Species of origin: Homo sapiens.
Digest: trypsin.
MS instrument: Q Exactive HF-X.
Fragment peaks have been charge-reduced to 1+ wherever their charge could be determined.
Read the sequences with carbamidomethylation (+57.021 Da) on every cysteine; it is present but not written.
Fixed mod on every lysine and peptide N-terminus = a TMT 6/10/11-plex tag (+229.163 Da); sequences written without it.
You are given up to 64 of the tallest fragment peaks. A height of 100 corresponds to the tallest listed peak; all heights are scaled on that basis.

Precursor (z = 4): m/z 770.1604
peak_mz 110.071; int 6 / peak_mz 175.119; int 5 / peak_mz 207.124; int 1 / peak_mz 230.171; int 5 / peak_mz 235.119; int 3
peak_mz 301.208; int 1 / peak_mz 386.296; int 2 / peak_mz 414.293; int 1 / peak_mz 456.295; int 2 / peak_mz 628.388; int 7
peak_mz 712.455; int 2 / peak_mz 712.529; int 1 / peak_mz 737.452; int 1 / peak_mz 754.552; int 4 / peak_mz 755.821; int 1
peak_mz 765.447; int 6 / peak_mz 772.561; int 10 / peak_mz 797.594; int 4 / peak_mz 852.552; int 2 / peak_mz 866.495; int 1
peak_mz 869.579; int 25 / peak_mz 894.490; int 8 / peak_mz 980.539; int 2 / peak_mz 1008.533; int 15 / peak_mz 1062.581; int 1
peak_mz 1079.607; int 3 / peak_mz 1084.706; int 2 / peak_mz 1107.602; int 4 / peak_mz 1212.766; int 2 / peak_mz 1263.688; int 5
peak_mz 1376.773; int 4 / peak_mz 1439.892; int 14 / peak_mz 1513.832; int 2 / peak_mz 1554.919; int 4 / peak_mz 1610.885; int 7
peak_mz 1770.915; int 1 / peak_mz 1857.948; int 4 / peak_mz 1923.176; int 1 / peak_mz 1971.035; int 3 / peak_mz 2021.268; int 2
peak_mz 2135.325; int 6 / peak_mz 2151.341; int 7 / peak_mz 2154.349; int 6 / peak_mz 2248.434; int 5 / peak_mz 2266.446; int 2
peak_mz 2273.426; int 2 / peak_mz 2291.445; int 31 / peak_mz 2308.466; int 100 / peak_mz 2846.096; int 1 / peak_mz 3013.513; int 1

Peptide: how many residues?
It contains 24 residues.

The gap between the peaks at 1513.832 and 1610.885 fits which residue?
Peak-to-peak difference 97.053; matches proline (P), residue mass 97.053.

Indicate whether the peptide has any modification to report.
The answer is no.

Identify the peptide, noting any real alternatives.
ALVDHENVISCPHLGASTKEAQSR (0.99)

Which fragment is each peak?
110.071 is H immonium | 175.119 is y1 | 230.171 is whole tag | 301.208 is b1 | 386.296 is a2 | 414.293 is b2 | 628.388 is b4 | 737.452 is a5 | 765.447 is b5 | 866.495 is a6 | 894.490 is b6 | 980.539 is a7 | 1008.533 is b7 | 1079.607 is a8 | 1107.602 is b8 | 1263.688 is y10 | 1376.773 is y11 | 1513.832 is y12 | 1610.885 is y13 | 1770.915 is y14 | 1857.948 is y15 | 1971.035 is y16

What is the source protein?
D-3-phosphoglycerate dehydrogenase (PHGDH, O43175), residues 271 to 294.

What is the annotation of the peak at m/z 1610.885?
It is y13 at m/z 1610.885: the last 13 residues (PHLGASTKEAQSR), charge 1+.